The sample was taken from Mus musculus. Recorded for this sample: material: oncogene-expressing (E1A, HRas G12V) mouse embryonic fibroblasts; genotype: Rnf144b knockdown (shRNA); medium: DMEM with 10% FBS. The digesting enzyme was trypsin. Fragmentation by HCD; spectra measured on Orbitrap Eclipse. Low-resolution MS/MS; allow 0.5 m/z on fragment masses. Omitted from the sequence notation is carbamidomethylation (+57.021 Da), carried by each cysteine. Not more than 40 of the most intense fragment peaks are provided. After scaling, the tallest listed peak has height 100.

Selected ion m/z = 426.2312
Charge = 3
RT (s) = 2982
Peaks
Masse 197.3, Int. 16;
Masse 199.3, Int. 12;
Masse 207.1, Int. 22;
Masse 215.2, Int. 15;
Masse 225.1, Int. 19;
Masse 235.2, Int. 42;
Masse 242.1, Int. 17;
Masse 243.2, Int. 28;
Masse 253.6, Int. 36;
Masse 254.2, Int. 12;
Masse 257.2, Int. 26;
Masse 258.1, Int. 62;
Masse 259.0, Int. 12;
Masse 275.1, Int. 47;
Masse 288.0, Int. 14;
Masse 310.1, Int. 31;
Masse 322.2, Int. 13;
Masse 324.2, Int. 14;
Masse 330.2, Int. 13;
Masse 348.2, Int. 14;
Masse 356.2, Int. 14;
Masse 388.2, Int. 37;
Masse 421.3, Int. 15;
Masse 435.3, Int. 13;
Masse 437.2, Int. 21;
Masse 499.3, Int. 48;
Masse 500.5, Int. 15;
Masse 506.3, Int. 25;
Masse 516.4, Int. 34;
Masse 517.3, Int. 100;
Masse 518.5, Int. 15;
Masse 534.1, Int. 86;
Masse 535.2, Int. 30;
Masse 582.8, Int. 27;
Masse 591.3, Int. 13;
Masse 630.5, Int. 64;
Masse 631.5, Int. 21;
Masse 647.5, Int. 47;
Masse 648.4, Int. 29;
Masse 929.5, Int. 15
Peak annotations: y3 388.2; y4 517.3; b2 258.1; b4 516.4; y2-H2O 242.1; y2-NH3 243.2; y4 M+1 518.5
Shortlist:
* EKEELMEKLK [98%]
Mods: none
Molecular formula: C55H97N13O19S
Monoisotopic mass: 1275.6744 Da
Share of listed intensity explained: 26%
Backbone bonds with an ion: 4 of 9
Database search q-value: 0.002
Organism: Mus musculus
Precursor neutral mass: 1275.672 Da
Order taken from the database: E1-K2, L5-M6, K8-K10